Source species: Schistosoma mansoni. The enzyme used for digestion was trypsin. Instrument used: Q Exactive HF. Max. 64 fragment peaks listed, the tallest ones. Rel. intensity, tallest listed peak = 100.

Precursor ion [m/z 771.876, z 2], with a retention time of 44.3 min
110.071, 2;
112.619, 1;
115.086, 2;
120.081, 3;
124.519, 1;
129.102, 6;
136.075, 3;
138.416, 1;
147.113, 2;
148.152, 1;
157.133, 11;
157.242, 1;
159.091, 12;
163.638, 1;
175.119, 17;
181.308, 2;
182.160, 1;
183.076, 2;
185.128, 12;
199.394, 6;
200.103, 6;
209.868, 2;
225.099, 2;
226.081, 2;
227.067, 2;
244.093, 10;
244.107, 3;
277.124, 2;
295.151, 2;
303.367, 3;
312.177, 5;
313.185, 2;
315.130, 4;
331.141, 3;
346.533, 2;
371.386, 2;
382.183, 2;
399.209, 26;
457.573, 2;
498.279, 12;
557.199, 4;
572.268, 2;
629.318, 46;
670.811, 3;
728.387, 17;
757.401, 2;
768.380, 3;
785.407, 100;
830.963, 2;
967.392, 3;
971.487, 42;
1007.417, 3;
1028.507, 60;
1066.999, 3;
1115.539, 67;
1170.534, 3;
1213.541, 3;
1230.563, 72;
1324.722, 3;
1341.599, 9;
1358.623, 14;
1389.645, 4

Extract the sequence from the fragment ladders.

Precursor m/z 771.876, charge 2+, neutral mass 1541.737 Da.

y series read C-terminus first; origin at water plus a proton (19.018):
y1 175.119: +156.101 = R
y2 312.177: +137.058 = H
y3 399.209: +87.032 = S
y4 498.279: +99.070 = V
y5 629.318: +131.039 = M
y6 728.387: +99.069 = V
y7 785.407: +57.020 = G
y8 971.487: +186.080 = W
y9 1028.507: +57.020 = G
y10 1115.539: +87.032 = S
y11 1230.563: +115.024 = D
y12 1358.623: +128.060 = Q
Between the last y ion and the whole peptide (MH+): 184.12 = a gap that could be A + L/I

b ions read from the N-terminal end; the starting point is a proton (1.007):
b2 185.128: +184.121 = a gap that could be A + L/I
b3 313.185: +128.057 = Q
b 572.268: +259.083 = a gap that could be C(+57.02) + V, or M + Q

That gives <184.121>QDSGWGVMVSHR; these steps do not settle the rest.

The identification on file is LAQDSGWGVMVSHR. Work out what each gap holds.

184.121: LA, 184.121 by calculation
Calculated mass 1541.741 Da; observed 1541.737 Da.

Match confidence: 99%
Explained peaks: 175.119 (y1), 312.177 (y2), 399.209 (y3), 498.279 (y4), 629.318 (y5), 728.387 (y6), 785.407 (y7), 971.487 (y8), 1028.507 (y9), 1115.539 (y10), 1230.563 (y11), 1358.623 (y12), 185.128 (b2), 313.185 (b3), 572.268 (b6), 295.151 (y2-NH3), 382.183 (y3-NH3), 768.380 (y7-NH3), 1213.541 (y11-NH3), 1341.599 (y12-NH3), 670.811 (y12-H2O^2+), 157.133 (a2), 200.103 (internal AQ), 225.099 (internal SH), 244.093 (internal QD), 244.107 (internal GW), 315.130 (internal AQD), 331.141 (internal SGW), 110.071 (imm(H)), 159.091 (imm(W))